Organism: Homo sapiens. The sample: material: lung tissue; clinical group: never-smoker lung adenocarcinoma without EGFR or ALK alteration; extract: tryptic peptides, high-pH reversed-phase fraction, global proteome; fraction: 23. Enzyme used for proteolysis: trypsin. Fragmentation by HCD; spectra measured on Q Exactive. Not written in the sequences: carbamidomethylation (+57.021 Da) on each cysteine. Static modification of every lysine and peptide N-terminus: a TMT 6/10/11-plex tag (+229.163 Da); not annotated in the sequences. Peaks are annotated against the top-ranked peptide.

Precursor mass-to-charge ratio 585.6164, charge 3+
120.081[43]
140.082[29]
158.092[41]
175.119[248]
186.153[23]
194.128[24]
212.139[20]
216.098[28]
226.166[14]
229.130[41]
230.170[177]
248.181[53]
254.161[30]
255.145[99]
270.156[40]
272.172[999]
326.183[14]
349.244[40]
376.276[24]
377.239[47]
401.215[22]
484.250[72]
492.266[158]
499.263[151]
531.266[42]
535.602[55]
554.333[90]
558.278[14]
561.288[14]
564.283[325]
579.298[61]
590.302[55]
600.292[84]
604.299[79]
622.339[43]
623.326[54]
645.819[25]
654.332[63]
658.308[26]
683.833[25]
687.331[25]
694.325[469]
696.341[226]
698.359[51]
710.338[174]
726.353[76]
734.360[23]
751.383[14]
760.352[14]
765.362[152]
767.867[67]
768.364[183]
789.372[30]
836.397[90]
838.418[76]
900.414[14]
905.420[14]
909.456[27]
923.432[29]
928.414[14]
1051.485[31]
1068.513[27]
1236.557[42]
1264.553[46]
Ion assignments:
272.172	y2
694.325	b4
564.283	parent-CH4SO^3+
175.119	y1
230.170	tag ion
492.266	b2
765.362	b5
499.263	y9-CH4SO^2+
255.145	y2-NH3
836.397	b6
604.299	b9^2+
484.250	y4-CH4SO
579.298	b3
377.239	b1
120.081	Imm-F
531.266	y9^2+
158.092	y1-NH3
349.244	a1
1051.485	b8
254.161	y2-H2O
923.432	b7
216.098	internal-SQ
687.331	y5-NH3
401.215	y3
905.420	b7-H2O
561.288	b3-H2O
Peptide matches:
  FDSDAASQRM[Oxidation]EPR - 0.99
Cleavages seen: 12 of 12
Measured neutral mass: 1753.827 Da